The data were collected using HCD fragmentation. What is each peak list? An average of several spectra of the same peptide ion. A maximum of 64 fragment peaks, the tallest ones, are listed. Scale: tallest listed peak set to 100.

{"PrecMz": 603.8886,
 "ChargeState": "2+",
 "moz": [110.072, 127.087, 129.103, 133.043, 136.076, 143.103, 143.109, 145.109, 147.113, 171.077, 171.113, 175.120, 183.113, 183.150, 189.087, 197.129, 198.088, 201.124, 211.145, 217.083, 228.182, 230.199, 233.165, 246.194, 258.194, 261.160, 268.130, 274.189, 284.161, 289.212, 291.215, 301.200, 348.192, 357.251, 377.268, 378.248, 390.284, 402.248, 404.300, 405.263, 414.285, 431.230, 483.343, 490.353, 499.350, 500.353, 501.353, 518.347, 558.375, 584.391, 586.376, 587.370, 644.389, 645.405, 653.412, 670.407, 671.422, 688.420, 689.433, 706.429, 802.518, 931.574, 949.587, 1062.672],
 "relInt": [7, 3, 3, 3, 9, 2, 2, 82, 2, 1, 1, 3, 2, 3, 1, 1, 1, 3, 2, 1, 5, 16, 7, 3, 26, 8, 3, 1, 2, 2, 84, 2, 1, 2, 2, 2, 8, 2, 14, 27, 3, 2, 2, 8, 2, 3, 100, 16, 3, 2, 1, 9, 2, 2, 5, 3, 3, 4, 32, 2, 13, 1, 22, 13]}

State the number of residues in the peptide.
The peptide is 8 residues long.

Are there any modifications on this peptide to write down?
Yes, it has an iTRAQ 4-plex tag on the N-terminus and an iTRAQ 4-plex tag on K8.

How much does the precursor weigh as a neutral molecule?
Using (m/z − 1.00728) × 2, the mass is 1205.763 Da.

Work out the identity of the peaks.
291.215 y1, 404.300 y2, 501.353 y3, 689.433 y5, 802.518 y6, 949.587 y7, 258.194 b1, 405.263 b2, 518.347 b3, 706.429 b5, 274.189 y1-NH3, 483.343 y3-H2O, 584.391 y4-H2O, 671.422 y5-H2O, 931.574 y7-H2O, 587.370 b4-H2O, 688.420 b5-H2O, 230.199 a1, 377.268 a2, 490.353 a3, 171.077 internal ST-H2O, 183.113 internal IS-H2O, 183.150 internal PL-CO, 189.087 internal ST, 201.124 internal IS, 211.145 internal PL, 233.165 internal FI-CO, 261.160 internal FI, 348.192 internal FIS, 145.109 intact tag

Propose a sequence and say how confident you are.
[iTRAQ4plex]-IFISTPLK[iTRAQ4plex] - 0.99

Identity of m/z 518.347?
m/z 518.347 is identified as b3, representing the first 3 residues (IFI), charge 1+.

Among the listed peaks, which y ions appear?
y1, y2, y3, y5, y6 and y7.

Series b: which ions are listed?
b1, b2, b3 and b5.